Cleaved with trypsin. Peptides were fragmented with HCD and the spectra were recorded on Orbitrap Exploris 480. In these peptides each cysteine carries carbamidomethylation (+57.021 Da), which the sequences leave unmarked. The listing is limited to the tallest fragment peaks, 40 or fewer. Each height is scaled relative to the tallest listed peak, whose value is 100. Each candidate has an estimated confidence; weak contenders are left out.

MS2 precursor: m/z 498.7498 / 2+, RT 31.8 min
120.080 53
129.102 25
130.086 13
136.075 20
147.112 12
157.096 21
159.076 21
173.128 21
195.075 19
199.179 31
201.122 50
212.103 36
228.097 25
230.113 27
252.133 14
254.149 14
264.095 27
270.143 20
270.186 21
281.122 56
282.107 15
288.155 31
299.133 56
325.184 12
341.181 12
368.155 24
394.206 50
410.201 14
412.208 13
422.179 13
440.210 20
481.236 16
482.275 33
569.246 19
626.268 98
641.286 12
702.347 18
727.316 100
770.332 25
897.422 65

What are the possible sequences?
#1 VGLTGFSCR | 0.99

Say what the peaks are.
727.316 [y(6)], 626.268 [y(5)], 897.422 [y(8)], 120.080 [imm. F], 129.102 [a(2)], 157.096 [b(2)], 440.210 [y(8)-H2O 2+], 569.246 [y(4)], 422.179 [y(3)]

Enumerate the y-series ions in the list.
y3, y4, y5, y6 and y8.

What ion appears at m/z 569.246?
m/z 569.246 is assigned as y(4), that is, the last 4 residues (FSCR), charge 1+.